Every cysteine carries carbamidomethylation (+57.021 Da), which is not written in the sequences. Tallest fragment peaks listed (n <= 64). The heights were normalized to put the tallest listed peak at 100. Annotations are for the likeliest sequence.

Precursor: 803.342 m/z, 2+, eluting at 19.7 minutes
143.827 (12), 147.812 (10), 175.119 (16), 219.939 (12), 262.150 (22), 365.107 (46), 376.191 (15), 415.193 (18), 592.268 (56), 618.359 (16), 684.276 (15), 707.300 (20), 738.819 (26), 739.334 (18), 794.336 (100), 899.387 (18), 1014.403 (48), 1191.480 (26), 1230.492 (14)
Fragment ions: 175.119 y1, 262.150 y2, 376.191 y3, 415.193 b3, 592.268 y5, 707.300 y6, 738.819 y13²⁺, 794.336 parent-H2O²⁺, 899.387 b8, 1014.403 b9, 1191.480 y11, 1230.492 b11
Best candidate: EERPSQGDDSENSR
Estimated probability: 99%
Modified residues: none | Observed mass: 1604.669 Da

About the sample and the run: The origin of the sample is Mus musculus. The sample: genotype: wild type. Proteolytic enzyme: trypsin. Setup: Q Exactive Plus, HCD.